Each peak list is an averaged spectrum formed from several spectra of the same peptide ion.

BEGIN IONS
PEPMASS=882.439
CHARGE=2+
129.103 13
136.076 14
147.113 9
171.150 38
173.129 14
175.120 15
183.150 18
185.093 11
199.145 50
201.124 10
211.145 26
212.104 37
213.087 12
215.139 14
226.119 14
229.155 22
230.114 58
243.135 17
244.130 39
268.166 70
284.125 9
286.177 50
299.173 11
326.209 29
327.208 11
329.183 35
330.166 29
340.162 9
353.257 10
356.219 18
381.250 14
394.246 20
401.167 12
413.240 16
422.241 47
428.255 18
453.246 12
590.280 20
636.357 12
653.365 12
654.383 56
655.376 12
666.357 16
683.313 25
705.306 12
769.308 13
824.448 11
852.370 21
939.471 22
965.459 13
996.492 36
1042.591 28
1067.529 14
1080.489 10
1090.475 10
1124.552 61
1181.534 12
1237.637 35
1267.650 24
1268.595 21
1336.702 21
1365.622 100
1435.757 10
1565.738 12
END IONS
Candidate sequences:
1. VVSLPSTDIFDAQDEK: near certain, 99%
Theoretical neutral mass: 1762.8625 Da; Share of listed intensity explained: 34%; Backbone bonds with an ion: 10 of 15; Residues whose order the peaks leave open: P5-S6, A12-E15
Fragment annotation: y1 = 147.11; y5 = 590.28; y6 = 705.31; y7 = 852.37; y8 = 965.46; y9 = 1080.49; y10 = 1181.53; y12 = 1365.62; y12(2+) = 683.31; y14 = 1565.74; b2 = 199.15; b3 = 286.18; y1-H2O = 129.10; b3-H2O = 268.17; b4-H2O = 381.25; a2 = 171.15; internal-TDI = 330.17; internal-PSTD = 401.17

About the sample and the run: The sample analysed here came from Escherichia coli. Note that fragmentation was by HCD.